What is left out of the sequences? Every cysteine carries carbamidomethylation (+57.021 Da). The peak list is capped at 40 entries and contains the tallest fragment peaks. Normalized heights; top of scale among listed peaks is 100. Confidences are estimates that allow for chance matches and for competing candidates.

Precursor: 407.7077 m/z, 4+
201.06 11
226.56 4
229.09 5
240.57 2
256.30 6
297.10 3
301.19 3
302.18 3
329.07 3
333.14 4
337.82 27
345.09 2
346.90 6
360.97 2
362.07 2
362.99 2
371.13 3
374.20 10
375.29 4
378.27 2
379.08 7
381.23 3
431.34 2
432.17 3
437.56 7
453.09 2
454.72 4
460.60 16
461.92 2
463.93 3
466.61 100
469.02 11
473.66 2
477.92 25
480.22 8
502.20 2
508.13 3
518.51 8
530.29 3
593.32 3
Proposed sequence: DRAHLVFDYHQRA, probability 99%
Elemental formula: C72H106N24O20
Theoretical neutral mass: 1626.8015 Da
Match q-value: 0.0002
From protein: Adenylosuccinate synthetase (ade2, Q02787)
Organism: Schizosaccharomyces pombe
Measured neutral mass: 1626.802 Da
Stretches of unproven order: D1-H4, V6-D8, Y9-H10, Q11-A13
What each peak is:
201.06 11 ?
226.56 4 ?
229.09 5 ?
240.57 2 ?
256.30 6 ?
297.10 3 ?
301.19 3 ?
302.18 3 ?
329.07 3 ?
333.14 4 ?
337.82 27 y5^2+ or b6-H2O^2+
345.09 2 ?
346.90 6 ?
360.97 2 ?
362.07 2 ?
362.99 2 ?
371.13 3 ?
374.20 10 y3
375.29 4 ?
378.27 2 ?
379.08 7 ?
381.23 3 ?
431.34 2 ?
432.17 3 ?
437.56 7 ?
453.09 2 ?
454.72 4 ?
460.60 16 ?
461.92 2 ?
463.93 3 ?
466.61 100 ?
469.02 11 y7^2+ or b8-H2O^2+
473.66 2 ?
477.92 25 b8^2+
480.22 8 b4
502.20 2 ?
508.13 3 ?
518.51 8 y8^2+
530.29 3 ?
593.32 3 b5

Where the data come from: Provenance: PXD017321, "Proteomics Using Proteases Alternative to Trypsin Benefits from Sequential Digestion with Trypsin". This sample is of Schizosaccharomyces pombe OY26 origin. Sample conditions: strain: oy26; material: whole cell lysate; extract: in-gel digest with AspN. Enzyme: Asp-N. Acquisition details: instrument LTQ Orbitrap Elite, fragmentation CID. Fragments were measured at unit resolution, so match them within 0.5 m/z.